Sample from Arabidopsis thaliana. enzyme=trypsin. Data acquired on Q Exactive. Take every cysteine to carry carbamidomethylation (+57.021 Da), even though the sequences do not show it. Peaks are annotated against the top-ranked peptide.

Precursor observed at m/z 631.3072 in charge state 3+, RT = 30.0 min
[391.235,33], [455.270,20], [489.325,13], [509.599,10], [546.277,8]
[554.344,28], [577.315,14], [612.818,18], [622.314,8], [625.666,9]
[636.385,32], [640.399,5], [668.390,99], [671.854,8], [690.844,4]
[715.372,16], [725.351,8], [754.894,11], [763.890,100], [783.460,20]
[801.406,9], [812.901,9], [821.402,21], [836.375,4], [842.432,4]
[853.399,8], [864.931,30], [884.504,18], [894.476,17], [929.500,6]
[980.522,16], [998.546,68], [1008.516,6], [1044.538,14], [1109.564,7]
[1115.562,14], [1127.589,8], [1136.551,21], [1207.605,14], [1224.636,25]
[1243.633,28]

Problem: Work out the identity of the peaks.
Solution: y_3 391.235, y_13^3+ 509.599, y_4 577.315, y_10^2+ 622.314, y_11^2+ 671.854, y_12^2+ 715.372, y_13-H2O^2+ 754.894, y_13^2+ 763.890, y_6 801.406, y_14-NH3^2+ 812.901, y_14^2+ 821.402, y_15^2+ 864.931, y_7 929.500, y_8 1044.538, y_9 1115.562, y_10 1243.633

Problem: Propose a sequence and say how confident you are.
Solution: {"YSDPSVQADKSHWPFK": 0.99}
Another precursor seems to contribute: RQAVVNPENTFFSVKR (3+, m/z 631.35): b_5 554.344, y_5 636.385, b_6 668.390, y_7 884.504, b_8 894.476, y_8 998.546, y_9 1127.589, y_10 1224.636